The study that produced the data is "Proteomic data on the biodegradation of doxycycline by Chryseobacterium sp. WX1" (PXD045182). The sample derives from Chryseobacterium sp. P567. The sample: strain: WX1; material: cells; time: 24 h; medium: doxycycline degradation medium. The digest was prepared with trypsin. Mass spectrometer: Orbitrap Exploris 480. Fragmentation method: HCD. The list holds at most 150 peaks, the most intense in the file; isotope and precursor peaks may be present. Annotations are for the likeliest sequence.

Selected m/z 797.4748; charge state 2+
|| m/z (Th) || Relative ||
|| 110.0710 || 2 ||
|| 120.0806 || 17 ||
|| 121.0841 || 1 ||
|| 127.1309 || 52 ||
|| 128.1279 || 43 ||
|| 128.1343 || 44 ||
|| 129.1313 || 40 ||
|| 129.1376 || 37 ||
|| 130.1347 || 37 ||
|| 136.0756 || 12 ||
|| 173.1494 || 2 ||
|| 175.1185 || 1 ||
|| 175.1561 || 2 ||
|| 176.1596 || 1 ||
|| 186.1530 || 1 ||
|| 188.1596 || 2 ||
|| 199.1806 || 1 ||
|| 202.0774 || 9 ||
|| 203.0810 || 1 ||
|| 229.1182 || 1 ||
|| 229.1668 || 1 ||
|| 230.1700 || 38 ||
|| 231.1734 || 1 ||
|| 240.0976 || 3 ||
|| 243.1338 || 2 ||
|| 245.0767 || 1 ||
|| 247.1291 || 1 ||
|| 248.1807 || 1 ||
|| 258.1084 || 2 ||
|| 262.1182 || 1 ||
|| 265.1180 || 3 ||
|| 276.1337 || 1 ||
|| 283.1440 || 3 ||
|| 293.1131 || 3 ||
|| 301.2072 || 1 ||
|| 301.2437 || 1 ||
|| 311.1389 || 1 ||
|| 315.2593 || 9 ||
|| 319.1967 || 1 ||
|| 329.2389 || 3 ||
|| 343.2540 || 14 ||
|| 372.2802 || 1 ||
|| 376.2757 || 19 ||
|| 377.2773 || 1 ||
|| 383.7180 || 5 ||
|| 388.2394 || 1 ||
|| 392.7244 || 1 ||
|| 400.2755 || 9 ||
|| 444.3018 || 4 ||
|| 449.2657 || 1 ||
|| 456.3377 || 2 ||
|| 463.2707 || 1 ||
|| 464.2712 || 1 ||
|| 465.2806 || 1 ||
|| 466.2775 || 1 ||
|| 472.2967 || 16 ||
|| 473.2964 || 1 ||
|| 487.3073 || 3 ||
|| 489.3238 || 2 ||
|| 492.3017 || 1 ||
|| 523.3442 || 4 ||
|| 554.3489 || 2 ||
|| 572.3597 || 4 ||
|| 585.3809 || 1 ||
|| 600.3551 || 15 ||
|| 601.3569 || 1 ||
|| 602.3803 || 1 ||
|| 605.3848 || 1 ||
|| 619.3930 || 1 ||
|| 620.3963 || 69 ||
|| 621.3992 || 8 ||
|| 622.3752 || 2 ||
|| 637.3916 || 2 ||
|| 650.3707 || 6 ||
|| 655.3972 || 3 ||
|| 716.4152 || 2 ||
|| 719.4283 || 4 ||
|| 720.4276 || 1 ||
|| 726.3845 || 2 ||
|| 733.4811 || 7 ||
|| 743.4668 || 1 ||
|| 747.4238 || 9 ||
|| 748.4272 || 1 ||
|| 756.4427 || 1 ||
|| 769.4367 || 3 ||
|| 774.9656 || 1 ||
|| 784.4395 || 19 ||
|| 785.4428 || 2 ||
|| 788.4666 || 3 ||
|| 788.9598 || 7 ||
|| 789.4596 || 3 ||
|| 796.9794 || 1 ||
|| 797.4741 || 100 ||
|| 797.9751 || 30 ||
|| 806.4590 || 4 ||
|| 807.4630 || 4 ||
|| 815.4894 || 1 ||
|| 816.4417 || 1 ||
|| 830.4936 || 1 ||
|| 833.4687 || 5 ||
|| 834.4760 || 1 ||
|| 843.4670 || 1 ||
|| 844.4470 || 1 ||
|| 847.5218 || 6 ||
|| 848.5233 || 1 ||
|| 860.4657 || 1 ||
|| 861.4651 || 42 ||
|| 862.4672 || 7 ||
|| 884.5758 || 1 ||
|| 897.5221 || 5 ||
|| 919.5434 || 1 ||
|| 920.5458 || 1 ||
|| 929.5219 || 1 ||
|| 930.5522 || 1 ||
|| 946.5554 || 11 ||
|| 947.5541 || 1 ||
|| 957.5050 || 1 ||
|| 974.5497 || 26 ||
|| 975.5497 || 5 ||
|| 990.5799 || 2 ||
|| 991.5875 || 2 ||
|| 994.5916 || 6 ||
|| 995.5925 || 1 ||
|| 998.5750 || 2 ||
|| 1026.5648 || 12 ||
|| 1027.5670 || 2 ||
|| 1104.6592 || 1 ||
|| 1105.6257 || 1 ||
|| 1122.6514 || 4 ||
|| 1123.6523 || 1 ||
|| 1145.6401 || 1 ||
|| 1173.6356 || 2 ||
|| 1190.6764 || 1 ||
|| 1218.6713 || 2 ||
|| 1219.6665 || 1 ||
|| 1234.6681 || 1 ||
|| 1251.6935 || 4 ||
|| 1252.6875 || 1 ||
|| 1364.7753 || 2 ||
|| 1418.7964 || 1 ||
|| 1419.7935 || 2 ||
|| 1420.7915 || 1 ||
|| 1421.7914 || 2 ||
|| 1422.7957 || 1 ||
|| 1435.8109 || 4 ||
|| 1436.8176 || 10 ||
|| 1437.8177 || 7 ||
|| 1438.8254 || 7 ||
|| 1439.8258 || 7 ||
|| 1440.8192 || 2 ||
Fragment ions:
* 376.28 = y1
* 523.34 = y2
* 620.40 = y3
* 733.48 = y4
* 847.52 = y5
* 994.59 = y6
* 1122.65 = y7
* 1251.69 = y8
* 343.25 = b1
* 472.30 = b2
* 600.36 = b3
* 747.42 = b4
* 861.47 = b5
* 974.55 = b6
* 1218.67 = b8
* 830.49 = y5-NH3
* 1105.63 = y7-NH3
* 1234.67 = y8-NH3
* 844.45 = b5-NH3
* 315.26 = a1
* 444.30 = a2
* 572.36 = a3
* 719.43 = a4
* 833.47 = a5
* 946.56 = a6
* 1190.68 = a8
* 788.47 = precursor-H2O^2+
* 788.96 = precursor-NH3^2+
* 797.47 = precursor^2+
* 240.10 = EQ-H2O internal
* 258.11 = EQ internal
* 262.12 = FN internal
* 276.13 = QF internal
* 120.08 = immonium F
* 230.17 = intact tag
* 127.13 = reporter ion
* 128.13 = reporter ion
* 128.13 = reporter ion
* 129.13 = reporter ion
* 129.14 = reporter ion
* 130.13 = reporter ion
* 121.08 = immonium F isotope
* 231.17 = intact tag isotope
* 377.28 = y1 isotope
* 473.30 = b2 isotope
* 601.36 = b3 isotope
* 621.40 = y3 isotope
* 720.43 = a4 isotope
* 748.43 = b4 isotope
* 789.46 = precursor-NH3^2+ isotope
* 797.98 = precursor^2+ isotope
* 834.48 = a5 isotope
* 848.52 = y5 isotope
* 862.47 = b5 isotope
* 947.55 = a6 isotope
* 975.55 = b6 isotope
* 995.59 = y6 isotope
* 1123.65 = y7 isotope
* 1219.67 = b8 isotope
* 1252.69 = y8 isotope
ID: (+229.16)-LEQFNIPFK(+229.16) - very strong, 99%
Mods: a TMT 6/10/11-plex tag on the N-terminus and a TMT 6/10/11-plex tag on K9
Formula: C71[13C]8H122N14[15N]2O18
Mass error: +1.2 ppm
Share of listed intensity explained: 77%
Cleavages seen: 8 of 8
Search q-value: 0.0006
Residues the ladder does not order: none